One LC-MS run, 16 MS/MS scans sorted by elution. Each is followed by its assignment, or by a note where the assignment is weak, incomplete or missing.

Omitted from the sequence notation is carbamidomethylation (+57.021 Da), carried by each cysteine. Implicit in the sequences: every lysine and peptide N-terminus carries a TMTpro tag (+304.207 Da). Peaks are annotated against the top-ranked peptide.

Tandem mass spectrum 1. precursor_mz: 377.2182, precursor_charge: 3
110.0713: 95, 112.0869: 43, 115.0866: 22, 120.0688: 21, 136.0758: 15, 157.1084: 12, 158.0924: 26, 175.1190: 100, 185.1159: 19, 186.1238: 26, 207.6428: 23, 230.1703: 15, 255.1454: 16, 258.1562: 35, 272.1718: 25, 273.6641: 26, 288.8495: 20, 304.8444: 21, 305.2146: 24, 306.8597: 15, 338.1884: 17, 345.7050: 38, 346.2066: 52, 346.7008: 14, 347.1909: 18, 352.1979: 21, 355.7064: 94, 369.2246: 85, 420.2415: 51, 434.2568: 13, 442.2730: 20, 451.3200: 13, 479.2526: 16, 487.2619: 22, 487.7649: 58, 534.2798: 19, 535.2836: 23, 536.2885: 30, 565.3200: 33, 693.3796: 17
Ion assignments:
112.09: imm R-NH3
157.11: y1-H2O
158.09: y1-NH3
175.12: y1
185.12: y3++
255.15: y2-NH3
272.17: y2
305.21: whole tag
347.19: y6-NH3++
352.20: y3-NH3
355.71: y6++
369.22: y3
420.24: b1
565.32: y5-NH3
693.38: y6-NH3
Sequences that fit: {"DQGRPPR": "95%"}

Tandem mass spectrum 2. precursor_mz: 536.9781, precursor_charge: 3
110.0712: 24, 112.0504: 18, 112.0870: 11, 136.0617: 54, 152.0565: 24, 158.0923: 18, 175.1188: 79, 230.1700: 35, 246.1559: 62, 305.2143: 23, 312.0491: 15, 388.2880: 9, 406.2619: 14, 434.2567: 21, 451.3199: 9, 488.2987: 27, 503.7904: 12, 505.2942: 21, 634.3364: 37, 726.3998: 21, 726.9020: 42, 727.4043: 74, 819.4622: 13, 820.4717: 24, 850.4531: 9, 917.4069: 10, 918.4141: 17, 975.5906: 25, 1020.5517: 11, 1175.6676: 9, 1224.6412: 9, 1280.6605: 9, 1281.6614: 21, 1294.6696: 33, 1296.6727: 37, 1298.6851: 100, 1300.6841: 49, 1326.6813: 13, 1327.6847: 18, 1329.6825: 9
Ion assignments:
112.09: imm R-NH3
158.09: y1-NH3
175.12: y1
246.16: y2
305.21: whole tag
406.26: a1
434.26: b1
488.30: y6++
505.29: b2
634.34: b3
975.59: y6
1175.67: y8
Sequences that fit: {"EAEPAKEAR": "99%"}

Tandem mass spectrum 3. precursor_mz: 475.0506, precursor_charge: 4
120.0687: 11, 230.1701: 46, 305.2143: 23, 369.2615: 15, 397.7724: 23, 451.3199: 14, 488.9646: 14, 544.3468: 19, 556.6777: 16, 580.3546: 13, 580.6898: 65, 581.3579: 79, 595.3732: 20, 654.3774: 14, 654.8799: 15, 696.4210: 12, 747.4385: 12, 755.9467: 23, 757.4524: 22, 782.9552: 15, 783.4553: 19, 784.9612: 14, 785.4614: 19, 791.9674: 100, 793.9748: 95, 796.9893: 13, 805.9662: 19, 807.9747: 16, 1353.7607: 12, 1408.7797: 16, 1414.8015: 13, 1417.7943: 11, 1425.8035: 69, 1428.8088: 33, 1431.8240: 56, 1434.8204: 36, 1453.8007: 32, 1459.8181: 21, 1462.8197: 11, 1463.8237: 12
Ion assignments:
305.21: whole tag
369.26: b1++
397.77: b2++
451.32: y1
544.35: b5-NH3++
595.37: y3
696.42: y4
Sequences that fit: {"KGPGRPTGSK": "90%"}

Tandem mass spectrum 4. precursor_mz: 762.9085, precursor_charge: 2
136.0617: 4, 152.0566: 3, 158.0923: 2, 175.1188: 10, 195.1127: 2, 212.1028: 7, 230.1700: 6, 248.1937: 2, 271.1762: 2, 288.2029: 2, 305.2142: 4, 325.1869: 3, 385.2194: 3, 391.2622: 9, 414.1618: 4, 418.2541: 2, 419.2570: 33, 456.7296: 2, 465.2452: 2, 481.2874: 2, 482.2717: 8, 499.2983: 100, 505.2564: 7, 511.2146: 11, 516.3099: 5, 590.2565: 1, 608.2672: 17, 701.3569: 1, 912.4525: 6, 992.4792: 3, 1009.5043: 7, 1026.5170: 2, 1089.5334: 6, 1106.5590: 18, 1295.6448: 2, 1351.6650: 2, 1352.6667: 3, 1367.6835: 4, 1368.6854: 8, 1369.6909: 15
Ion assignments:
158.09: y1-NH3
175.12: y1
195.11: int(PP)
212.10: int(PN)
271.18: y2-NH3
288.20: y2
305.21: whole tag
325.19: int(PNL)
385.22: y3-NH3
391.26: a1
414.16: int(PNSD)
419.26: b1
456.73: y8++
481.29: y4-H2O
482.27: y4-NH3
499.30: y4
505.26: y9++
511.21: int(PPNSD)
516.31: b2
608.27: int(PPPNSD)
701.36: y6
912.45: y8
992.48: y9-NH3
1009.50: y9
1026.52: b7
1089.53: y10-NH3
1106.56: y10
Sequences that fit: {"NPPPNSDPNLR": "99%"}

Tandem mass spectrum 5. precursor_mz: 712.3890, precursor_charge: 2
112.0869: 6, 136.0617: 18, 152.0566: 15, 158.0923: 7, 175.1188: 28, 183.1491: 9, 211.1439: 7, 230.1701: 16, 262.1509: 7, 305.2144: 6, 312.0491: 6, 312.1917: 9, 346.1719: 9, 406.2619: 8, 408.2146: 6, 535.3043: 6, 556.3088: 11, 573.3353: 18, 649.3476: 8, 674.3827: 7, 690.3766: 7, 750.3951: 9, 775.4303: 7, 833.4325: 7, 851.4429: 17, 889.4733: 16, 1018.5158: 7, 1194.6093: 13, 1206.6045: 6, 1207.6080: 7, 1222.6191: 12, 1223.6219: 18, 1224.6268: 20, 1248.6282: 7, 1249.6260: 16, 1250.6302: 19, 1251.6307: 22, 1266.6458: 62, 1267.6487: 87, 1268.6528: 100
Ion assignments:
112.09: imm R-NH3
158.09: y1-NH3
175.12: y1
262.15: y2
305.21: whole tag
312.19: int(TPI)
346.17: y3-NH3
406.26: b1
535.30: b2
556.31: y5-NH3
573.34: y5
649.35: b3
674.38: y6
750.40: b4
775.43: y7
833.43: b5-H2O
851.44: b5
889.47: y8
1018.52: y9
Sequences that fit: {"TENTTPITSR": "99%"}

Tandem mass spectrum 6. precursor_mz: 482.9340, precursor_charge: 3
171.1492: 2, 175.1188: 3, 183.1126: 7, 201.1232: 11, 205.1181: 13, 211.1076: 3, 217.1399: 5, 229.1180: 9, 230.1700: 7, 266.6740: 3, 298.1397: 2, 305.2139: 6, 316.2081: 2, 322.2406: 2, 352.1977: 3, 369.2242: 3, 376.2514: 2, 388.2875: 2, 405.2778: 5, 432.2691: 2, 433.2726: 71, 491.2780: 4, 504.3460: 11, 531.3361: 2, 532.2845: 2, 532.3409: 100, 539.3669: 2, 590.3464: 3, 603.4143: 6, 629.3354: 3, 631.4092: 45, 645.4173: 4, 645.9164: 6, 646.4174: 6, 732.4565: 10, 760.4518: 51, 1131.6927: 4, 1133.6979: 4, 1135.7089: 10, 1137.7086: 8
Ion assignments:
175.12: y1
305.21: whole tag
491.28: b2
532.28: y5
590.35: b3
629.34: y6
Sequences that fit: {"GEVLDPTAANR": "90%"}

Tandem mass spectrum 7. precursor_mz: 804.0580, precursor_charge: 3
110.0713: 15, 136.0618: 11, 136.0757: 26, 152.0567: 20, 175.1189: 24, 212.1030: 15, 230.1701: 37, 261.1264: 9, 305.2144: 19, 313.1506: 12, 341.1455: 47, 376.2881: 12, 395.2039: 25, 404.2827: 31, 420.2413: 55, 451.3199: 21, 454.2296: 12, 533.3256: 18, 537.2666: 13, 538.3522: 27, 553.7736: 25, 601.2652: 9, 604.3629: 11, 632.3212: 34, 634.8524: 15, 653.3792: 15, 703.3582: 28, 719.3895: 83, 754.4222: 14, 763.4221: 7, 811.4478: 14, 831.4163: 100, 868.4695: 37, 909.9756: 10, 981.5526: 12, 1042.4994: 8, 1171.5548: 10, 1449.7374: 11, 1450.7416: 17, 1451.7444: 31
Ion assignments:
136.08: imm Y
175.12: y1
305.21: whole tag
395.20: y3
553.77: b7++
1042.50: y9
Sequences that fit: {"RGEENTDYVNASFIDGYR": "60%"}

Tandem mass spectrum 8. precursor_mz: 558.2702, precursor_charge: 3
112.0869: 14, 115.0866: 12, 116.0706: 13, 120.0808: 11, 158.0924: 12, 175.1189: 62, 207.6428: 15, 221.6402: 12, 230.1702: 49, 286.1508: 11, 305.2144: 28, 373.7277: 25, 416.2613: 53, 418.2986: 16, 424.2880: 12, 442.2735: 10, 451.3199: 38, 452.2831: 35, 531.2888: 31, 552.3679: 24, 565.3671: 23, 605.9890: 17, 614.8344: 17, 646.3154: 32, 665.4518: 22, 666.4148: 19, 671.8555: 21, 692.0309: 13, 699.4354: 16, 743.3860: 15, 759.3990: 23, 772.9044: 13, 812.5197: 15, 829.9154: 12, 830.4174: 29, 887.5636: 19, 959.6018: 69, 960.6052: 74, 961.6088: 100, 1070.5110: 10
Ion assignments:
112.09: imm R-NH3
120.08: imm F
158.09: y1-NH3
175.12: y1
221.64: b1++
305.21: whole tag
442.27: b1
Sequences that fit: {"HEEEFDLFM(+15.99)R": "60%"}
Probably mixed in: ARVDVERDNLLDDLQR (4+, m/z 558.56): y3 416.26, y4 531.29, y5 646.32, y6 759.40

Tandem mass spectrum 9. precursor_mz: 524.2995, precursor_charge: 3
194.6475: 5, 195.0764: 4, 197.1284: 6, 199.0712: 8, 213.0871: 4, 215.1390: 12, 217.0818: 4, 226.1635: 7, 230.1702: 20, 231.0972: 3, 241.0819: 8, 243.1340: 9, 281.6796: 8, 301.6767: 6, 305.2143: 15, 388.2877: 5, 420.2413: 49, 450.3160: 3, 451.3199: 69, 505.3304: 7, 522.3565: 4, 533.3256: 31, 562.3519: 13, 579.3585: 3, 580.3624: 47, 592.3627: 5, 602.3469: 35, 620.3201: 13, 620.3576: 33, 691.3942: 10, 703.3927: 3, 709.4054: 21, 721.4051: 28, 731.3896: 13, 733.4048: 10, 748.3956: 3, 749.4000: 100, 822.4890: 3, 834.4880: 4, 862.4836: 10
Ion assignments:
199.07: int(SE-H2O)
215.14: int(EL-CO)
217.08: int(SE)
226.16: y1++
243.13: int(EL)
281.68: y2-H2O++
305.21: whole tag
420.24: b1
451.32: y1
505.33: a2
533.33: b2
562.35: y2-H2O
580.36: y2
592.36: a3
602.35: b3-H2O
620.36: b3
691.39: y3-H2O
709.41: y3
721.41: a4
731.39: b4-H2O
749.40: b4
822.49: y4
834.49: a5
862.48: b5
Sequences that fit: {"DLSELEEK": "99%"}

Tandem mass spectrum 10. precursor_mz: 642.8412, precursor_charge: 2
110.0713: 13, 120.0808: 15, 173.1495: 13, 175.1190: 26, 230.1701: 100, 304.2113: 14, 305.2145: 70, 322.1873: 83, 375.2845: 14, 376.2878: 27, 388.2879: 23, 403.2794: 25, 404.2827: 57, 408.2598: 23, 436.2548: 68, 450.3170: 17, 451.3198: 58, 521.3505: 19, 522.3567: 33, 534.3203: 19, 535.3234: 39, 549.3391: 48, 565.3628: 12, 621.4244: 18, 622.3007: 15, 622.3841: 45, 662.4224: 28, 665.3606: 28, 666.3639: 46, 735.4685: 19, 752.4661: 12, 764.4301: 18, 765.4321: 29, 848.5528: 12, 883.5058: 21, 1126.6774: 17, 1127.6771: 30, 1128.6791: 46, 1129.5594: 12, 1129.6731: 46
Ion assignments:
120.08: imm F
175.12: y1
305.21: whole tag
322.19: y2
622.30: b3
Sequences that fit: {"DSDIIDFR": "55%"}

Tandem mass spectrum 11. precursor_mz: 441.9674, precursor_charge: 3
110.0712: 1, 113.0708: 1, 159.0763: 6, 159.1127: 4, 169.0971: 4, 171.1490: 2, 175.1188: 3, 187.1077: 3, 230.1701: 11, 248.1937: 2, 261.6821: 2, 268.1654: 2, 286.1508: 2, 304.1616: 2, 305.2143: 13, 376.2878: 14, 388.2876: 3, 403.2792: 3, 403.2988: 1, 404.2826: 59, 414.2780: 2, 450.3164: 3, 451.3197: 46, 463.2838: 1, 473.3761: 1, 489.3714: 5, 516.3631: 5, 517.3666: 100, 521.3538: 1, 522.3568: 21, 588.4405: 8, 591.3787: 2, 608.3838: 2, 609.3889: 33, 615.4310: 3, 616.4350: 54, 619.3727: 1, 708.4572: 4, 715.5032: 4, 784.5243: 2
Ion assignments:
159.08: int(SA)
159.11: int(VS-CO)
169.10: int(VS-H2O)
187.11: int(VS)
261.68: y2++
305.21: whole tag
376.29: a1
404.28: b1
451.32: y1
489.37: a2
517.37: b2
522.36: y2
588.44: a3
591.38: y3-H2O
609.39: y3
616.44: b3
708.46: y4
715.50: b4
784.52: b5-H2O
Sequences that fit: {"VLVVSAK": "99%"}

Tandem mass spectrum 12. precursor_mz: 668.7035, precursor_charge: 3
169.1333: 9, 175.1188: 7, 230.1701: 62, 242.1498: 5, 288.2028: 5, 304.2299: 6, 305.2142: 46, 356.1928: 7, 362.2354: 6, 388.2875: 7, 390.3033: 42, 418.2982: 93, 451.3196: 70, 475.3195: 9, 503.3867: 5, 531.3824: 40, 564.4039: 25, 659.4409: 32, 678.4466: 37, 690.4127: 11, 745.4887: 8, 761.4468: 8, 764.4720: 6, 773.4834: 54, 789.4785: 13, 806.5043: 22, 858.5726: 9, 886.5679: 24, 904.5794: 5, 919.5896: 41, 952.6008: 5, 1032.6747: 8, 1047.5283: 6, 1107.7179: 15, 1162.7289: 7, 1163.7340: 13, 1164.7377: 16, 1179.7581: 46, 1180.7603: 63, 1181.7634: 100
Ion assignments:
175.12: y1
288.20: y2
305.21: whole tag
362.24: b1
475.32: b2
690.41: b4
761.45: b5
1047.53: y9
Sequences that fit: {"GISQAPVTATEDLEIR": "90%"}

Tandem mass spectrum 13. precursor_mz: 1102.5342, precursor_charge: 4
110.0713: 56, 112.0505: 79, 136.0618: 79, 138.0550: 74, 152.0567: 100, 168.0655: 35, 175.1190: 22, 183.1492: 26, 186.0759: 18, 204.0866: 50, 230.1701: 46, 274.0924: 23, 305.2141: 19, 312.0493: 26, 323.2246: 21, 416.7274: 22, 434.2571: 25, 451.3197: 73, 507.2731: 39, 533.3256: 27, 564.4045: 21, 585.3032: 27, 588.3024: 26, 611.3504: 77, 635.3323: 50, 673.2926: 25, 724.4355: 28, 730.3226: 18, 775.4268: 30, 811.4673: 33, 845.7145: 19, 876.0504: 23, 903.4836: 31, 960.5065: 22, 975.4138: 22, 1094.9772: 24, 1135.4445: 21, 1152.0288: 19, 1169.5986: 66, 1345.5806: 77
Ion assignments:
110.07: imm H
175.12: y1
305.21: whole tag
434.26: b1
533.33: b2
673.29: y10++
775.43: b5
903.48: b7
960.51: b8
975.41: y7
1135.44: y8
1345.58: y10
Sequences that fit: {"EVGGQGAGNTGGLEPVHPASLPDSSLATSAPLCCTLCHER": "60%"}

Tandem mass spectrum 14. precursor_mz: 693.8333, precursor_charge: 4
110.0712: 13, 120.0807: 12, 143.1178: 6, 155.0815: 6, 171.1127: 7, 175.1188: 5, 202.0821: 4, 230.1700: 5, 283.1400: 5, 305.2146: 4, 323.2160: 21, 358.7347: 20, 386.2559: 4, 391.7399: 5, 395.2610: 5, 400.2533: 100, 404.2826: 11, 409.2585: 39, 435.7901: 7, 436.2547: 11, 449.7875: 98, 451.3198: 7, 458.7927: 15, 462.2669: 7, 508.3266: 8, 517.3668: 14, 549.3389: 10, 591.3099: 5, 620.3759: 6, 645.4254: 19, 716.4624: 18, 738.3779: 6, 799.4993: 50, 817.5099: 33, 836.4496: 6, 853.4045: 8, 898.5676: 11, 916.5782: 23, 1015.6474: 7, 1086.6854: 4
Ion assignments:
110.07: imm H
120.08: imm F
175.12: y1
305.21: whole tag
436.25: b1
462.27: y4
549.34: b2
591.31: y5
620.38: b3
738.38: y6
836.45: b5
853.40: y7
Sequences that fit: {"MIATDPDDTHAYNVADFESLSR": "90%"}

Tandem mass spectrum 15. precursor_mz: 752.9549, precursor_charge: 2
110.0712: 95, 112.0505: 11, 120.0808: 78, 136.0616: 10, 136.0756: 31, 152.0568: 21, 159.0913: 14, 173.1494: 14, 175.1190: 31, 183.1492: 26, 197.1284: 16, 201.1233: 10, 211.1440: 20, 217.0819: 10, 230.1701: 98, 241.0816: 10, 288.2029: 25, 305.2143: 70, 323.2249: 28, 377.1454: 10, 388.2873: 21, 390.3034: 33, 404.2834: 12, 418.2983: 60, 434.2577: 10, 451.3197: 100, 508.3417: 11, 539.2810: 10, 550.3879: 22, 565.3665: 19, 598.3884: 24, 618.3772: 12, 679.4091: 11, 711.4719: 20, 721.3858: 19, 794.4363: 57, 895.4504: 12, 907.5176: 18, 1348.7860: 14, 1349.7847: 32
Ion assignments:
120.08: imm F
305.21: whole tag
377.15: int(FND)
390.30: a1
418.30: b1
451.32: y1
565.37: b2
598.39: y2
679.41: b3
711.47: y3
794.44: b4
907.52: b5
Sequences that fit: {"LFNDLFK": "99%"}

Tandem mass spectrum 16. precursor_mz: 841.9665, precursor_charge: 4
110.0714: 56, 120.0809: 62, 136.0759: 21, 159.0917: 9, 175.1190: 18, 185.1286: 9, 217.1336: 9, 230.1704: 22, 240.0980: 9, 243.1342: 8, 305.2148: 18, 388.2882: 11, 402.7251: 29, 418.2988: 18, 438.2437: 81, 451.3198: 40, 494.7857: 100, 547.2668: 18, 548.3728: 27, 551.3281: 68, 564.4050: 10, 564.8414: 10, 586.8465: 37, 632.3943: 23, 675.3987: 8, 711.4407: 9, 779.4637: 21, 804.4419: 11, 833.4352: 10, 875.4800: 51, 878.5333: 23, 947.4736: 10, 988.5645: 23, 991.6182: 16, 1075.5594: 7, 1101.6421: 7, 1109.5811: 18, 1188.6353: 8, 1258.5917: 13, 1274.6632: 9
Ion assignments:
110.07: imm H
120.08: imm F
305.21: whole tag
418.30: b1
451.32: y1
564.84: b7++
632.39: b3
779.46: b4
878.53: b5
991.62: b6
Sequences that fit: {"LVDFVIHFMEEIDKEISEMK": "90%"}

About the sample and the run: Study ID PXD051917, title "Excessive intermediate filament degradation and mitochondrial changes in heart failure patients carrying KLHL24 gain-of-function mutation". Sample origin: Homo sapiens. Proteolysis was carried out with trypsin. Spectra from Orbitrap Exploris 480, fragmentation method HCD.